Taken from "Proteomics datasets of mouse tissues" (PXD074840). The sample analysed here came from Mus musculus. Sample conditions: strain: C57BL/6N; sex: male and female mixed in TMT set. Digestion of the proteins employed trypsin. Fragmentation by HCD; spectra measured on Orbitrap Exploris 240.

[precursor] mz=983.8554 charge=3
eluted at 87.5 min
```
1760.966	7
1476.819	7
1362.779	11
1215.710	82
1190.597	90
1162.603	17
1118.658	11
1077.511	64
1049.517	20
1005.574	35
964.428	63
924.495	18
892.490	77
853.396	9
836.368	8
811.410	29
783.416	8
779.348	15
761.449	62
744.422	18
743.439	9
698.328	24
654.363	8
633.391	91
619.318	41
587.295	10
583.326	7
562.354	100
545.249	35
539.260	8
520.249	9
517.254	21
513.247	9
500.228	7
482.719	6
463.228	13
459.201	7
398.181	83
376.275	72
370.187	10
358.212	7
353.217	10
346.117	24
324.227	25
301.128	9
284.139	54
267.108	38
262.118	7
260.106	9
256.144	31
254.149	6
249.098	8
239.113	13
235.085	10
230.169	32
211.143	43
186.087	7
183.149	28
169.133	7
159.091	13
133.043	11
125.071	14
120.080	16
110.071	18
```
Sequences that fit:
  HEPVGVC[+57.0215]GQIIPWNFPLLMQAWK[+229.1629]: 0.99
Modified residues: carbamidomethylation on C7 and a TMT 6/10/11-plex tag on K23
Elemental formula: C136[13C]4H210N33[15N]O32S2
Calculated mass: 2948.5396 Da
Share of listed intensity explained: 90%
Bonds covered: 19 of 22
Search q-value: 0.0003
Neutral mass: 2948.544 Da
Stretches of unproven order: H1-E2, P3-V4, P12-W13
Marked peaks: y_2 (562.354); y_3 (633.391); b_11 (1190.597); internal-PWN (398.181); y_8 (1215.710); y_5 (892.490); y_1 (376.275); b_10 (1077.511); b_9 (964.428); y_4 (761.449); internal-PW (284.139); internal-IP (211.143); b_6 (619.318); b_2 (267.108); internal-PWNF (545.249); y_6 (1005.574); cleaved tag (230.169); internal-PW-CO (256.144); internal-IP-CO (183.149); internal-IIP (324.227); internal-C[+57.0215]GQ (346.117); a_10 (1049.517); y_4-NH3 (744.422); Imm-H (110.071); a_11 (1162.603); Imm-F (120.080); b_7 (779.348); b_4 (463.228); Imm-W (159.091); a_2 (239.113); y_7 (1118.658); Imm-C(cam) (133.043); y_9 (1362.779); internal-PVGV (353.217); y_4-H2O (743.439); internal-PVGVC[+57.0215] (513.247); internal-WN (301.128); b_5 (520.249); internal-VC[+57.0215] (260.106); b_10^2 (539.260); internal-PLLMQA (654.363); b_2-H2O (249.098); b_8 (836.368); internal-C[+57.0215]GQI (459.201); internal-PLLMQ (583.326); internal-NF (262.118); internal-GQ (186.087); y_10 (1476.819); internal-FPL (358.212); internal-PVG (254.149); b_9^2 (482.719)